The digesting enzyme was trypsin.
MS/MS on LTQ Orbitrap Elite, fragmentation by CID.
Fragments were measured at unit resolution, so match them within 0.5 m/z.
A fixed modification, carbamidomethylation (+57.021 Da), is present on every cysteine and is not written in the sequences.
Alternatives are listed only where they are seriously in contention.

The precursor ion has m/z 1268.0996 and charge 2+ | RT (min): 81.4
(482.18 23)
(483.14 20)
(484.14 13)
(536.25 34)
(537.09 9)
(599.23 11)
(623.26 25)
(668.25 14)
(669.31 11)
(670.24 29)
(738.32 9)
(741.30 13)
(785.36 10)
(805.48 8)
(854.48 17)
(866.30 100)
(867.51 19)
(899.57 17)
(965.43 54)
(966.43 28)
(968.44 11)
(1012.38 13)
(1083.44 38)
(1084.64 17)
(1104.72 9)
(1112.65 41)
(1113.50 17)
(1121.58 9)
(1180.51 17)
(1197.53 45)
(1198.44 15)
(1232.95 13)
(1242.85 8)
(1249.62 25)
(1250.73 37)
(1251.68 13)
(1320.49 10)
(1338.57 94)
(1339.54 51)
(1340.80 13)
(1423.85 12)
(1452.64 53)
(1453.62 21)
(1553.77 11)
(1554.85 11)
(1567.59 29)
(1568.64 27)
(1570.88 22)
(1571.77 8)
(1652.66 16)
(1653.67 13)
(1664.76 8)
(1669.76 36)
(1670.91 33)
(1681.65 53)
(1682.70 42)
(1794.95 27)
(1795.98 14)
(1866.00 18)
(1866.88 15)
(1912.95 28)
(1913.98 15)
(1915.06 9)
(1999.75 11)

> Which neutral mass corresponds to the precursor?
The m/z less the proton mass (1.00728), all multiplied by 2, is 2534.185 Da.

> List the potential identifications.
VVEVNEALNDNPEFVNESPYEK
Certainty: 0.99

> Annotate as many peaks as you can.
536.25: y4
537.09: y4 isotope
623.26: y5
670.24: b6
741.30: b7
854.48: b8
866.30: y7
965.43: y8
966.43: y8 isotope
968.44: b9
1083.44: b10
1084.64: b10 isotope
1104.72: y19++
1112.65: y9
1113.50: y9 isotope
1180.51: b11-NH3
1197.53: b11
1198.44: b11 isotope
1320.49: y11-H2O
1338.57: y11
1339.54: y11 isotope
1452.64: y12
1453.62: y12 isotope
1553.77: b14-NH3
1554.85: b14-NH3 isotope
1567.59: y13
1568.64: y13 isotope
1652.66: b15-NH3
1653.67: b15-NH3 isotope
1664.76: y14-NH3
1669.76: b15
1670.91: b15 isotope
1681.65: y14
1682.70: y14 isotope
1912.95: b17
1913.98: b17 isotope
1999.75: b18

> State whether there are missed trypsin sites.
No missed cleavages.